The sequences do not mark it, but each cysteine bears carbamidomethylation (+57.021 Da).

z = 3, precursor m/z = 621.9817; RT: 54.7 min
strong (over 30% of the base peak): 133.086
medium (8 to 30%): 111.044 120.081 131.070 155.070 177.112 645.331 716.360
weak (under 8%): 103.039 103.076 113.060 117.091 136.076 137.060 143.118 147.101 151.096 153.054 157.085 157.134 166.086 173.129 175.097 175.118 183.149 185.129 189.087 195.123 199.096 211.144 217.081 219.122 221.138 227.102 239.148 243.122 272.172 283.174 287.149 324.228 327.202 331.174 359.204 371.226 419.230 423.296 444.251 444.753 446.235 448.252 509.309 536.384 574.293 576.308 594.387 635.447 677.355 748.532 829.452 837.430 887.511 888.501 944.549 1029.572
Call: SEMCTLISLLAAQSSPR
Confidence: 99%
Calculated monoisotopic mass: 1862.9230 Da; Intensity explained: 15%; Order not fixed by the main ion series: S1-E2, M3-I7, S8-L9
Peak assignments: {"y1": 175.118, "y2": 272.172, "y3": 359.204, "y4": 446.235, "y5": 574.293, "y6": 645.331, "y7": 716.360, "y8": 829.452, "y10": 1029.572, "b2": 217.081, "a2": 189.087}

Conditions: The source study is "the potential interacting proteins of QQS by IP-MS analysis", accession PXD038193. Sample origin: Arabidopsis thaliana. Sample details: material: anthers; time: flower stage 12-15; genotype: wild type; extract: anti-FLAG immunoprecipitation. Digestion was done with trypsin. Mass spectrometer: LTQ. Fragmentation method: HCD.